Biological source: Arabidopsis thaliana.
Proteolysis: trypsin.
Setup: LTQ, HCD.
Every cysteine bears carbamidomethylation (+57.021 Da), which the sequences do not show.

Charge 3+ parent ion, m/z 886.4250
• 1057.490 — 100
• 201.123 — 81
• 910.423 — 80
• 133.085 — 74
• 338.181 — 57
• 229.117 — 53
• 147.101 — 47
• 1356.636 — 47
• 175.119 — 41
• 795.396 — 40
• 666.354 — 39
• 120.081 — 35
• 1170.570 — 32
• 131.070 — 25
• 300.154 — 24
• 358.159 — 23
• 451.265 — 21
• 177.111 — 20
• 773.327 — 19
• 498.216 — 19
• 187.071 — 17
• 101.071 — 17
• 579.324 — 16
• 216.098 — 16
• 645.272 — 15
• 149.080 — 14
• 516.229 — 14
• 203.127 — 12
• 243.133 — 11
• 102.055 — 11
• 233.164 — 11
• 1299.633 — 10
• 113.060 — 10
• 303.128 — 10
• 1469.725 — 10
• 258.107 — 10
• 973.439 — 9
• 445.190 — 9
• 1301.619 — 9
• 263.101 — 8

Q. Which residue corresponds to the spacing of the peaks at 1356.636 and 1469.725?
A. gap=113.089; residue=leucine or isoleucine (L/I); residue mass=113.084

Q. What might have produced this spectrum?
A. DLESAEQLSSQIGELFDESQIYR, probability 99%

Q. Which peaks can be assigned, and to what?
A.
- y1, 175.119
- y2, 338.181
- y3, 451.265
- y4, 579.324
- y5, 666.354
- y6, 795.396
- y7, 910.423
- y8, 1057.490
- y9, 1170.570
- y11, 1356.636
- y12, 1469.725
- b2, 229.117
- b3, 358.159
- b4, 445.190
- b5, 516.229
- b6, 645.272
- b7, 773.327
- b9, 973.439
- b12, 1301.619
- b5-18, 498.216
- a2, 201.123
- int. GE, 187.071
- int. SQ, 216.098
- int. LE, 243.133
- int. EQ, 258.107
- int. FD, 263.101
- int. IGE, 300.154
- int. SSQ, 303.128
- Q immonium, 101.071
- E immonium, 102.055
- F immonium, 120.081

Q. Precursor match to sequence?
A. The m/z should be 886.4241 in theory, so the error is +1.0 ppm.